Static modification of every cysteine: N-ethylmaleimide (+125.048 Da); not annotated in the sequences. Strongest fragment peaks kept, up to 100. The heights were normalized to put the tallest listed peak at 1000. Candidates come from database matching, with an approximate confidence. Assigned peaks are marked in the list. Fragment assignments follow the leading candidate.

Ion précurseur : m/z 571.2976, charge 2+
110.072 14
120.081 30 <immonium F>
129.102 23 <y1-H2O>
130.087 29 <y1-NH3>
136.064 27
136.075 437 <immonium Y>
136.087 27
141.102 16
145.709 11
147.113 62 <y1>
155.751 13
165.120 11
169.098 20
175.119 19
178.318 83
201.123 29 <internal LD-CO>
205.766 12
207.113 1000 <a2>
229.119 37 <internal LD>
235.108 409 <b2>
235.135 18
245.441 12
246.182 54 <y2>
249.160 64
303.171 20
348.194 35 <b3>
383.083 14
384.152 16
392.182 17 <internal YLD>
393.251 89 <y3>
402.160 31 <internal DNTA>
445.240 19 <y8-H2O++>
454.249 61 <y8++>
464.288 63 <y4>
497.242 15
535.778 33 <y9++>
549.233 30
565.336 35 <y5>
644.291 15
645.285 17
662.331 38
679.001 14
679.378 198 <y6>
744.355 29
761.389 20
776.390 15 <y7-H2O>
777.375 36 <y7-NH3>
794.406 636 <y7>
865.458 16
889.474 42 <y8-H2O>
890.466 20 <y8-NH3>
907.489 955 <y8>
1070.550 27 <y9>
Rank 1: AYLDNTAFVK (prob. 0.99)
Formula: C53H80N12O16; Calculated mass: 1140.5815 Da; Share of listed intensity explained: 88%; Cleavages seen: 9 of 9; Neutral mass: 1140.581 Da; Residues whose order the peaks leave open: none

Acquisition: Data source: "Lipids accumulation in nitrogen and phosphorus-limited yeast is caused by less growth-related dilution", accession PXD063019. Species in the dataset: Yarrowia lipolytica and Rhodotorula toruloides. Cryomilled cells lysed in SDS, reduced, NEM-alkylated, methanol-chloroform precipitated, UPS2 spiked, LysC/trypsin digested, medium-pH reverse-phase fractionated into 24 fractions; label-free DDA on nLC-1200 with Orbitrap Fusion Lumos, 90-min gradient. Experimental condition: strain: IFO0880; material: cells; method: label-free data-dependent acquisition, Orbitrap Fusion Lumos. Proteins were subjected to digestion with trypsin. Fragmentation = HCD.